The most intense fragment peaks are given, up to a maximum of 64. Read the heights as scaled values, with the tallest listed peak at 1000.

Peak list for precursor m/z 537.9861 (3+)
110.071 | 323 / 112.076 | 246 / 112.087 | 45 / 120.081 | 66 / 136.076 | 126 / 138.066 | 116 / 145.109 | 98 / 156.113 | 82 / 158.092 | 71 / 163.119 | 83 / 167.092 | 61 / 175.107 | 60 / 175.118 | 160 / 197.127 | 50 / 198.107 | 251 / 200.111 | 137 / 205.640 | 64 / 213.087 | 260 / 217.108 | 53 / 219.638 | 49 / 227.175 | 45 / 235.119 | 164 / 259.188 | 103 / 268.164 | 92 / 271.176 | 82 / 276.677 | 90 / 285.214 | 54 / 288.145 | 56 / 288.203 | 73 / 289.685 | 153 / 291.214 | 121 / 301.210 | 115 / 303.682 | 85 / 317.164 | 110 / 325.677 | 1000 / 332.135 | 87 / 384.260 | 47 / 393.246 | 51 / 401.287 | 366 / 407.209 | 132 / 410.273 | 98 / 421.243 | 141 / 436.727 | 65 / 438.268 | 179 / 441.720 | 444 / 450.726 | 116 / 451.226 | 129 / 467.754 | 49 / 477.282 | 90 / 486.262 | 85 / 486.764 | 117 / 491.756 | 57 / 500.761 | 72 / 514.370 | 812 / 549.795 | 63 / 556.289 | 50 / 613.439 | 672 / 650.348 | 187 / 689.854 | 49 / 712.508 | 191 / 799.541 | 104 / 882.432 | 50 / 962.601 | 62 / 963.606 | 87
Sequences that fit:
1. [iTRAQ4plex]-RHPDYSVVLLLR: 99%
Mods: an iTRAQ 4-plex tag on the N-terminus
Calculated mass: 1610.9378 Da
Precursor error: -0.9 ppm
Intensity explained: 70%
Backbone bonds with an ion: 11 of 11
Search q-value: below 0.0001
Taxon: Homo sapiens
Measured neutral mass: 1610.936 Da
Order not fixed by the main ion series: none
Labelled peaks: Imm-H (110.071); Imm-R-NH3 (112.087); Imm-Y (136.076); whole tag (145.109); y1-NH3 (158.092); y1 (175.118); int. PD (213.087); b2++ (219.638); int. LL (227.175); int. HP (235.119); b3++ (268.164); y2-NH3 (271.176); y2 (288.203); b1 (301.210); b4-NH3++ (317.164); b4++ (325.677); y3-NH3 (384.260); y3 (401.287); b5++ (407.209); a2 (410.273); b2-NH3 (421.243); b2 (438.268); b6-H2O++ (441.720); b6++ (450.726); b6++ iso1 (451.226); y4 (514.370); b8++ (549.795); y5 (613.439); b4 (650.348); y6 (712.508); y7 (799.541); b6-H2O (882.432); y8 (962.601)

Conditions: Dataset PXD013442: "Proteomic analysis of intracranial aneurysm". Origin (species): Homo sapiens. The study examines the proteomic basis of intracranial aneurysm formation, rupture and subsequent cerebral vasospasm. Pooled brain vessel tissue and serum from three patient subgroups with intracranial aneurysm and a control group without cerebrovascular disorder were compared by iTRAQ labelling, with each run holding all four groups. Sample details: material: brain vessel tissue; groups in itraq mix: control and three intracranial aneurysm subgroups (pooled). Digestion was done with trypsin. Spectra were acquired by HCD fragmentation; the instrument was LTQ Orbitrap.